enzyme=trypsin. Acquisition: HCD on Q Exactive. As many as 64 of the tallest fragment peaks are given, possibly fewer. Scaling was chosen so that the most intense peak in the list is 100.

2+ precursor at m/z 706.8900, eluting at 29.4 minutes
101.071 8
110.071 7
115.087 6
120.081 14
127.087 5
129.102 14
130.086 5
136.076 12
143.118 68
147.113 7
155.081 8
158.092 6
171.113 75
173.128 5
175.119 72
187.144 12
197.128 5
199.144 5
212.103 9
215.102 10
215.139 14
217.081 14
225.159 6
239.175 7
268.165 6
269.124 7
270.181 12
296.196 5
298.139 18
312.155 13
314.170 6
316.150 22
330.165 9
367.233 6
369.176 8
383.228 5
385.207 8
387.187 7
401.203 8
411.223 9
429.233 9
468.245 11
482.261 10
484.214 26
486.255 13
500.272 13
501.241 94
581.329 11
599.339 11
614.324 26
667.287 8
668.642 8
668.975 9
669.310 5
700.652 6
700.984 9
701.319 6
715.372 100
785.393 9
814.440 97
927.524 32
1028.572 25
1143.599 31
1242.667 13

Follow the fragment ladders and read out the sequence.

Taking the precursor at m/z 706.8900 with its charge of 2+, we get a neutral mass of 1411.765 Da.

For the y series, read from the C-terminus and start from water plus a proton (19.018):
y1 175.119: +156.101 = R
y? 501.241: +326.122 = possibly Y + Y
y? 614.324: +113.083 = L/I
y? 715.372: +101.048 = T
y? 814.440: +99.068 = V
y? 927.524: +113.084 = L/I
y? 1028.572: +101.048 = T
y? 1143.599: +115.027 = D
y? 1242.667: +99.068 = V
From the last y ion to the whole peptide (MH+): 170.11 = perhaps A + V, or G + L/I (order unknown)

b ions: N-terminus first, starting mass one proton (1.007):
b2 171.113: +170.106 = perhaps A + V, or G + L/I (order unknown)
b3 270.181: +99.068 = V
b4 385.207: +115.026 = D
b5 486.255: +101.048 = T
b6 599.339: +113.084 = L/I

These steps get as far as [170.106 Da]VDTLVTL[326.122 Da]R, leaving the gaps open. Mass does not tell L from I, so L stands for either.

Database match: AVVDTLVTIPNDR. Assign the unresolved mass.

170.106: AV, 170.106 by calculation
326.122: PND, 326.123 by calculation
The peptide's calculated mass is 1411.767 Da.

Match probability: 99%
Peak identities:
143.118	a2
158.092	y1-17
171.113	b2
175.119	y1
187.144	int(TL-28)
197.128	int(TL-18)
199.144	int(VV)
212.103	int(PN)
215.102	int(VD)
215.139	int(TL)
217.081	int(DT)
270.181	b3
298.139	int(VDT-18)
312.155	int(DTL-18)
314.170	int(VVD)
316.150	int(VDT)
330.165	int(DTL)
385.207	b4
429.233	int(VDTL)
468.245	b5-18
484.214	y4-17
486.255	b5
501.241	y4
581.329	b6-18
599.339	b6
614.324	y5
715.372	y6
814.440	y7
927.524	y8
1028.572	y9
1143.599	y10
1242.667	y11